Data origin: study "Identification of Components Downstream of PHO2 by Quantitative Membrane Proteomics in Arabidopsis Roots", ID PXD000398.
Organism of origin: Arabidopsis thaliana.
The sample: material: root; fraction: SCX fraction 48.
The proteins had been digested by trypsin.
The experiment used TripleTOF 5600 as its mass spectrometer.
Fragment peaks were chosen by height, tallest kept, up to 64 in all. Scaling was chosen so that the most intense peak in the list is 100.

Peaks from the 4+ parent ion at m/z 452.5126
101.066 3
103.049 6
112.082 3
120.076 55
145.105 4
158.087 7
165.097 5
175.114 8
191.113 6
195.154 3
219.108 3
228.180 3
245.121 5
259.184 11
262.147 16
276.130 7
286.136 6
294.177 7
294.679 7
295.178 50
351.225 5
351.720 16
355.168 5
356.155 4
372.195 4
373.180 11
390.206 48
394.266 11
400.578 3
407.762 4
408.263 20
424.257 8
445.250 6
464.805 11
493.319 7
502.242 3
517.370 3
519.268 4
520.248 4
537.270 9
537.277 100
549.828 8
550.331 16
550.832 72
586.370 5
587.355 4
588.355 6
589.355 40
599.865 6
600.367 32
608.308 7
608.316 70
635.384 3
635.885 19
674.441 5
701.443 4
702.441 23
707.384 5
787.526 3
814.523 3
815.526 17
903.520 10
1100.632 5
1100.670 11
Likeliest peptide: (itraq4)-K(itraq4)GDLLLGDVAFQSR - 0.99
Modified residues: an iTRAQ 4-plex tag on the N-terminus and an iTRAQ 4-plex tag on K1; Molecular formula: C75[13C]6H135N21[15N]2O23; Calculated monoisotopic mass: 1806.0243 Da; Precursor mass error: -1.7 ppm; Explained intensity: 68%; Observed mass: 1806.021 Da; Residues the ladder does not order: K1-D3, S13-R14
Ion assignments: 245.121 -> y2-NH3; 262.147 -> y2; 295.178 -> b3^2+; 351.720 -> b4^2+; 372.195 -> y3-H2O; 373.180 -> y3-NH3; 390.206 -> y3; 408.263 -> b5^2+; 464.805 -> b6^2+; 493.319 -> b7^2+; 519.268 -> y4-H2O; 520.248 -> y4-NH3; 537.277 -> y4; 550.832 -> b8^2+; 589.355 -> b3; 600.367 -> b9^2+; 608.316 -> y5; 635.885 -> b10^2+; 674.441 -> a4; 702.441 -> b4; 707.384 -> y6; 787.526 -> a5; 815.526 -> b5; 1100.670 -> b8